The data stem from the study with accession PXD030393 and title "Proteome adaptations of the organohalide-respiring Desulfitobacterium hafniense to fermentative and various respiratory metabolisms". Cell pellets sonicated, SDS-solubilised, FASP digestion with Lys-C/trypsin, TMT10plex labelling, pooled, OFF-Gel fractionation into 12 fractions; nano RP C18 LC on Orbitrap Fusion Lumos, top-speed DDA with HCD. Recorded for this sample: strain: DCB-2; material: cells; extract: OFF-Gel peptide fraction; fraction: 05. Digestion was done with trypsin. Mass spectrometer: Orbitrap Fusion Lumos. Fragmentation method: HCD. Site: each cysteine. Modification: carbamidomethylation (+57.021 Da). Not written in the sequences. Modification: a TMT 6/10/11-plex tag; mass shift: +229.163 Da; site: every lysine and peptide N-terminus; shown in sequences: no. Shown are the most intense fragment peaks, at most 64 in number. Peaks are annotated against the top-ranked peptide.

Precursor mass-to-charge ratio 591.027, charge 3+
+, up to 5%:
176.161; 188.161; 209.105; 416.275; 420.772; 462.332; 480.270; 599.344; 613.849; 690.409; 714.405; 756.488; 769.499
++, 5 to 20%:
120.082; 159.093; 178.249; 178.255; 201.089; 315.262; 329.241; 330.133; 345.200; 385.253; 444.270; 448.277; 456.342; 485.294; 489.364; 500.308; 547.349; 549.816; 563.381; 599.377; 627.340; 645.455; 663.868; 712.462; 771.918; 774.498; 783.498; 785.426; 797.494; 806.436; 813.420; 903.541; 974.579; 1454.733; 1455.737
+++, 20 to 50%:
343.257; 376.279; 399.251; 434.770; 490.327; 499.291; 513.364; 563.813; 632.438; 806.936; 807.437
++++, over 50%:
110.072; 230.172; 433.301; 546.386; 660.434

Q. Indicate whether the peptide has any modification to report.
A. None.

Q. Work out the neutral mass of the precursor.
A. The value is 1770.059 Da, the product of (m/z − 1.00728) and 3.

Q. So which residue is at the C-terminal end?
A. K, lysine.

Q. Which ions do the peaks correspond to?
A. immonium H (110.07); immonium F (120.08); int AE (201.09); int HA (209.11); intact tag (230.17); a1 (315.26); int AEE (330.13); b1 (343.26); y1 (376.28); b5 2+ (399.25); y2-NH3 (416.28); y2 (433.30); b6 2+ (434.77); b2 (456.34); b7 2+ (499.29); b3 (513.36); y3 (546.39); b8 2+ (563.81); a4 (632.44); y4 (645.46); b4 (660.43); y5-H2O (756.49); a5 (769.50); y5 (774.50); b5 (797.49); y6 (903.54); y7 (974.58)

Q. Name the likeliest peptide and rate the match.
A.
1) LLGFHAEEVLGK [almost certain, 99%]

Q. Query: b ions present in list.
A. b1, b2, b3, b4, b5, b6, b7 and b8.

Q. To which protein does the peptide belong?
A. PAS modulated sigma54 specific transcriptional regulator, Fis family (Dhaf_2866, B8FXH0), residues 173 to 184.

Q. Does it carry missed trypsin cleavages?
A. Count: 0.

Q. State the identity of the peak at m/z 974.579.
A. The peak at m/z 974.579 is the ion y7, which here means the last 7 residues (AEEVLGK), charge 1+.